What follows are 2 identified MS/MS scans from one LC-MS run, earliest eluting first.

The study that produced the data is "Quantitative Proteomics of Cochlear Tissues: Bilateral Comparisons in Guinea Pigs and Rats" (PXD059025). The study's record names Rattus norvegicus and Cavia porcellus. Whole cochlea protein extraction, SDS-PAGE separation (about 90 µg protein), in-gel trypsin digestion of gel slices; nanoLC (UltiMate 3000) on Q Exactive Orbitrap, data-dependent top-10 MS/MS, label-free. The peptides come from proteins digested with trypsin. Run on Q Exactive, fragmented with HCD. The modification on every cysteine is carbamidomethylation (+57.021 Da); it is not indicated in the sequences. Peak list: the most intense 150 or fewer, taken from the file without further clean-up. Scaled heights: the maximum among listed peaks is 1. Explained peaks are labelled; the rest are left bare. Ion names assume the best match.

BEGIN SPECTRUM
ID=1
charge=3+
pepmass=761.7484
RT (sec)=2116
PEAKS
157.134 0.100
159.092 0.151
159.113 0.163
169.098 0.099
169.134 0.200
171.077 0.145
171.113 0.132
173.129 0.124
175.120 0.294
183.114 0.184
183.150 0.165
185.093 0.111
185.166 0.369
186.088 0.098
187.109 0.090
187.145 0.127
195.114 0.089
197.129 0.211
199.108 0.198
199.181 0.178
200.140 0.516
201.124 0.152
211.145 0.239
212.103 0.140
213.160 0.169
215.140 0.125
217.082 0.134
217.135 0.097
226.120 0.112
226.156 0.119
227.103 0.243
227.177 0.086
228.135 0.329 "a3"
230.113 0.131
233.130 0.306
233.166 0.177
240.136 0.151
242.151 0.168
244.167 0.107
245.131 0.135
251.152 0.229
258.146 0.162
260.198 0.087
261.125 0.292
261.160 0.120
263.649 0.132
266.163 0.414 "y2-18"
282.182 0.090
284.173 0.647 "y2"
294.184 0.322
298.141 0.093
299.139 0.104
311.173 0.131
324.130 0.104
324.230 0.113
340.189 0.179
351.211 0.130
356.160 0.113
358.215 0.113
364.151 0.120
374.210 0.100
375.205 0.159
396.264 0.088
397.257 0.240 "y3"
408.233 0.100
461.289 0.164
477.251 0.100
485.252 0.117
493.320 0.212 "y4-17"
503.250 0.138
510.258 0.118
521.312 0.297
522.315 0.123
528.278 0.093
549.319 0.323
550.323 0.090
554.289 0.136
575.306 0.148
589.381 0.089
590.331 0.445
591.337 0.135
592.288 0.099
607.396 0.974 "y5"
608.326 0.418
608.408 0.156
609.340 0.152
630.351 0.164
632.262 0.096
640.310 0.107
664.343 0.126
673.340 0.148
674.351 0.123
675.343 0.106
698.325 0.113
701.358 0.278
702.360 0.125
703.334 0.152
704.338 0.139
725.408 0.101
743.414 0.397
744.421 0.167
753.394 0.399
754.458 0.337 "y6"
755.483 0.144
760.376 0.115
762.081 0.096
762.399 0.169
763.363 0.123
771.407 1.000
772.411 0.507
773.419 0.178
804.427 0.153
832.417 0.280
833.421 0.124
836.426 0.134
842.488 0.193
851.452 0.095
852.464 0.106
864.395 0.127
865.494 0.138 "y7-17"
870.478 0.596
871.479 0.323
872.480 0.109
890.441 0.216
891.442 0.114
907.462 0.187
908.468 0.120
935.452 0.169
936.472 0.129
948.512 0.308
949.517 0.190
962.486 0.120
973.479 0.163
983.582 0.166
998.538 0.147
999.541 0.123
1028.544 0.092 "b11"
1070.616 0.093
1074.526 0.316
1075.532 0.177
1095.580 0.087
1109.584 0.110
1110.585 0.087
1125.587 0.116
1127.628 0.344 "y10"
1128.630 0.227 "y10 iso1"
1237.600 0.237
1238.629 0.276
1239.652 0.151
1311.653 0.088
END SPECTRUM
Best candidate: ASPPVGGLSYVQGSTQFPLIHK
Confidence: fairly confident
Probable co-eluting peptide: LVSEFPYIEAEVK, 2+, precursor 762.41. Ions: b2 at 213.160, y5 at 575.306, b7 at 836.426, y7 at 851.452, y8 at 948.512, y9 at 1095.580, y11 at 1311.653

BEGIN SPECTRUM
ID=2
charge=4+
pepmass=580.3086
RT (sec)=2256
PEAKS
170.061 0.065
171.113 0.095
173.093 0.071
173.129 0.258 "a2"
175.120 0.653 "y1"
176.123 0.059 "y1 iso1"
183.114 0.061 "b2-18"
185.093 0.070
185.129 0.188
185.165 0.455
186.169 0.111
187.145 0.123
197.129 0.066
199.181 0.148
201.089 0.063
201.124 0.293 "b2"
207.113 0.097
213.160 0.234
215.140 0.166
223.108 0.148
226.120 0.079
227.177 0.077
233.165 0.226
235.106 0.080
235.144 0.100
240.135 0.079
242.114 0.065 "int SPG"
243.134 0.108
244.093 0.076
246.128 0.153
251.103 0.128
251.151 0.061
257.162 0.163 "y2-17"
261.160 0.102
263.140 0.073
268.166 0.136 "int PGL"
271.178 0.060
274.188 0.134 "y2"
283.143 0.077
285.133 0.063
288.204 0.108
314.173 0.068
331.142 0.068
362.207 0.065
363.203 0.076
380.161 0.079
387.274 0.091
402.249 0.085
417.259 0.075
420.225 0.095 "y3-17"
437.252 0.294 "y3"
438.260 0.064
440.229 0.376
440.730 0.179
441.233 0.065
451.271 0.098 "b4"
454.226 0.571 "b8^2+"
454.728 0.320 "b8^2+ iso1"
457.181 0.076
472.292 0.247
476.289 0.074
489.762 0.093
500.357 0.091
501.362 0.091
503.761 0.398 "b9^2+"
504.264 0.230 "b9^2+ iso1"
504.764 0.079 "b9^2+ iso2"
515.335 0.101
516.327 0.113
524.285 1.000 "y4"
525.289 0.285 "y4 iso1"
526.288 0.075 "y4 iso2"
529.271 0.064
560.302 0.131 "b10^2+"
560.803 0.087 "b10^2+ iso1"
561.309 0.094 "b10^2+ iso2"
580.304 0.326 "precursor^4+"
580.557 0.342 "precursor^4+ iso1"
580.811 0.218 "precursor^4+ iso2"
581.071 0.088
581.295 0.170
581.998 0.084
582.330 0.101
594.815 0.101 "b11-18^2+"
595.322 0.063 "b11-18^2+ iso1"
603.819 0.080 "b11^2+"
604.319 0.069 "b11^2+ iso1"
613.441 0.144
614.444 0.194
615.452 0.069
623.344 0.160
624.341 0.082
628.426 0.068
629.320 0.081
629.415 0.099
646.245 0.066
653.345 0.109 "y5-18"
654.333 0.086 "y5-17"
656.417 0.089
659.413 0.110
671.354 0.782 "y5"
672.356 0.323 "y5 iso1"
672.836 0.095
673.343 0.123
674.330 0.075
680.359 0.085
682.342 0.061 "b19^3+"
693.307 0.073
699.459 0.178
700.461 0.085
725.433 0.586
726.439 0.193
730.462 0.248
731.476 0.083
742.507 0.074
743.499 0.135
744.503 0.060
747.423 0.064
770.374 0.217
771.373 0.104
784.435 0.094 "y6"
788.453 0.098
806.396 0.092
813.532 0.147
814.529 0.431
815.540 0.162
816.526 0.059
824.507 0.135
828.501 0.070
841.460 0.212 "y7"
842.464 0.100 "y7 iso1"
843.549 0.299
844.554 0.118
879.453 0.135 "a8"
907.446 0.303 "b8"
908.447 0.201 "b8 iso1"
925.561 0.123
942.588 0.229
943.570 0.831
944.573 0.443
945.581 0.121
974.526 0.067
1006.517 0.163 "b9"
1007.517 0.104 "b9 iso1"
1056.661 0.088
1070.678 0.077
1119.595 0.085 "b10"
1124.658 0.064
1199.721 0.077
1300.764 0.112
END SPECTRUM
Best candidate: SLLHGDFHVLSSSPGLFSYVR
Confidence: confident